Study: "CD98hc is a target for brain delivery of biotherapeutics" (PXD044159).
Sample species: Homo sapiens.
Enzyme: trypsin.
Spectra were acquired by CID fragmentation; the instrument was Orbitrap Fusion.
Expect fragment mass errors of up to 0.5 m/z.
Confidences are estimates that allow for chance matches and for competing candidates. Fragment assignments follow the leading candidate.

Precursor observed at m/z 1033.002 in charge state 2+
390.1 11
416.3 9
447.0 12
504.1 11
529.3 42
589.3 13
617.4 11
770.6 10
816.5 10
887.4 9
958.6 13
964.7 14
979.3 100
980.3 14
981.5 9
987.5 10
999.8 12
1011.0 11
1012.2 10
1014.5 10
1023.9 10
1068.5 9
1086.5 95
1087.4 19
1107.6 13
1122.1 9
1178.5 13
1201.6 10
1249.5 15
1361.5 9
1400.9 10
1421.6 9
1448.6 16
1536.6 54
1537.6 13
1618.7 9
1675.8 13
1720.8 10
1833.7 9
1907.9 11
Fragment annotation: 416.3 y(4)+; 529.3 y(5)+ +L; 816.5 y(8)+ +TAD; 887.4 y(9)+ +A; 958.6 y(10)+ +A; 1086.5 y(12)+ +GA; 1201.6 y(13)+ +N(+0.98); 1361.5 y(14)+ +C(+57.02); 1448.6 y(15)+ +S; 1618.7 y(17)+ +GL; 1675.8 y(18)+ +G; 390.1 b(1)+ +(+229.16)-C(+57.02); 504.1 b(3)+ +GG; 617.4 b(4)+ +L; 979.3 b(7)+ +SC(+57.02)N(+0.98); 1178.5 b(10)+ +GAA; 1249.5 b(11)+ +A; 1421.6 b(13)+ +TA; 1536.6 b(14)+ +D; 1720.8 b(16)+ +LA; 1833.7 b(17)+ +L; 1068.5 y(12)-H2O+; 589.3 a(4)+; 1023.9 precursor-H2O++; 980.3 b(7)+ isotope; 1087.4 y(12)+ isotope; 1537.6 b(14)+ isotope
Best match: (+229.16)-C(+57.02)GGLSC(+57.02)N(+0.98)GAAATADLALGR (99%)
Modified residues: a TMT 6/10/11-plex tag on the N-terminus, carbamidomethylation on C1, carbamidomethylation on C6 and deamidation on N7; Elemental formula: C80[13C]4H142N25[15N]O30S2; Matched intensity: 80%; Measured neutral mass: 2063.989 Da